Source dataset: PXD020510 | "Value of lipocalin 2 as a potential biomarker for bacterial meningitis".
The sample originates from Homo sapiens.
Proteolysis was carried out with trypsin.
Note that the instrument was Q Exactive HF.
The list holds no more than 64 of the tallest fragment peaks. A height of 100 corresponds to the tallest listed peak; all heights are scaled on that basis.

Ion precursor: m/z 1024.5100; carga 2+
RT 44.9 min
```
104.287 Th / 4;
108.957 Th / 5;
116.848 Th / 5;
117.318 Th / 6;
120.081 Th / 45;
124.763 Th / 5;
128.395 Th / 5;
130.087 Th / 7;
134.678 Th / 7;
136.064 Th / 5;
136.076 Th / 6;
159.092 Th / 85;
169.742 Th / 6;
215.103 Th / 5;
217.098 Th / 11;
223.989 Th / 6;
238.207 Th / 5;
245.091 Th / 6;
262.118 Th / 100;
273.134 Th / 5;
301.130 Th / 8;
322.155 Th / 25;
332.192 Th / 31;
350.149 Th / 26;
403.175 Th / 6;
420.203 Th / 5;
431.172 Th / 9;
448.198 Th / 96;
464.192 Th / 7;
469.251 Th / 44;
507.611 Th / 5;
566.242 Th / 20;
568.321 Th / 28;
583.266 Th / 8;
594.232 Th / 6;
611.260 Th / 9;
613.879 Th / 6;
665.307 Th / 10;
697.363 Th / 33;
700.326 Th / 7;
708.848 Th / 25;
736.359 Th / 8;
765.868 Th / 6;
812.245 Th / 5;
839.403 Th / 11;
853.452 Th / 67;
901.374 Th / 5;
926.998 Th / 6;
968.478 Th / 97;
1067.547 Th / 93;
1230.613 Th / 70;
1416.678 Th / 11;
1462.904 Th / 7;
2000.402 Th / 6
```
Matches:
* EVQFKWYVDGVEVHNAK, confident, 99%
Molecular formula: C95H138N24O27
Calculated mass: 2047.0163 Da
Precursor mass error: -5.3 ppm
Share of listed intensity explained: 61%
Backbone bonds with an ion: 9 of 16
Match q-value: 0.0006
Protein: Immunoglobulin heavy constant gamma 3 (IGHG3, P01860)
Neutral mass: 2047.005 Da
Termini: one end was not made by the enzyme
Fragment matches:
332.192 y3+
469.251 y4+
568.321 y5+
697.363 y6+
853.452 y8+
968.478 y9+
1067.547 y10+
1230.613 y11+
1416.678 y12+
708.848 y12++
130.087 y1-NH3+
215.103 internal-VD
322.155 internal-WY-CO
350.149 internal-WY
120.081 imm F
136.076 imm Y
159.092 imm W